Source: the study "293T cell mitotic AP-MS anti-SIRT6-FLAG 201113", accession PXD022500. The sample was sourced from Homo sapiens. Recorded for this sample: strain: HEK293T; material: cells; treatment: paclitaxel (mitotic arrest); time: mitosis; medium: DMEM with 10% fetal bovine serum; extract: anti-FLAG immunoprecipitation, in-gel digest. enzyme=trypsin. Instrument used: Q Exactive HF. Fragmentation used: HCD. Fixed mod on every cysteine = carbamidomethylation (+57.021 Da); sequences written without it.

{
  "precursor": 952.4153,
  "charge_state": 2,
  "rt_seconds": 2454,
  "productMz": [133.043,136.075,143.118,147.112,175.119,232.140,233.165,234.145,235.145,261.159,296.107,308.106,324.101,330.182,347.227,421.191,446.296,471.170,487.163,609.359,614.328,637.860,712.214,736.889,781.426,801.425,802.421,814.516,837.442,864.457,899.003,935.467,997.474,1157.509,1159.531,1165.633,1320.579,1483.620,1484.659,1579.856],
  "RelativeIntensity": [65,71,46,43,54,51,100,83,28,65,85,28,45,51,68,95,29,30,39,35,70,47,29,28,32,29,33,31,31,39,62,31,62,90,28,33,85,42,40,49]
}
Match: IFCYYCCNNYVLSK (99%)
Modifications: only the fixed ones
Calculated mass: 1902.8103 Da
Error: +3.0 ppm
From protein: FYVE and coiled-coil domain-containing protein 1 (FYCO1, Q9BQS8)
Taxon: Homo sapiens
Observed mass: 1902.816 Da
Interpreted peaks: 133.043 [C(cam) immonium] | 136.075 [Y immonium] | 147.112 [y1] | 233.165 [a2] | 234.145 [y2] | 261.159 [b2] | 296.107 [int CY-CO] | 308.106 [int FC] | 324.101 [int CY] | 347.227 [y3] | 421.191 [b3] | 446.296 [y4] | 471.170 [int FCY] | 487.163 [int CYY] | 609.359 [y5] | 837.442 [y7] | 997.474 [y8] | 1157.509 [y9] | 1320.579 [y10] | 1483.620 [y11]